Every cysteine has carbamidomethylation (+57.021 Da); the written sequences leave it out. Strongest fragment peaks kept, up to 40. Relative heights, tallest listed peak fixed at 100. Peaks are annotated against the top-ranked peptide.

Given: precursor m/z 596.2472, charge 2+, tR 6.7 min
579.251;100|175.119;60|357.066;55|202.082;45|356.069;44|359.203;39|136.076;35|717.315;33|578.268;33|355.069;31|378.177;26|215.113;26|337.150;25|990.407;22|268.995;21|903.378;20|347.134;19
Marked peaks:
y1: 175.12
y3: 359.20
y7: 717.32
y9: 903.38
y10: 990.41
b2: 202.08
Ranking:
1) SNSGEGGEDPSR (0.90)
Modified residues: none
Calculated monoisotopic mass: 1190.4800 Da
Matched intensity: 35%
Backbone bonds with an ion: 5 of 11
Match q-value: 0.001
Precursor neutral mass: 1190.480 Da

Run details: Experimental condition: material: biological traces on historical clothing; extract: SDS-PAGE single band, trypsin digest. Protease for the digest: trypsin. MS used: Orbitrap Astral.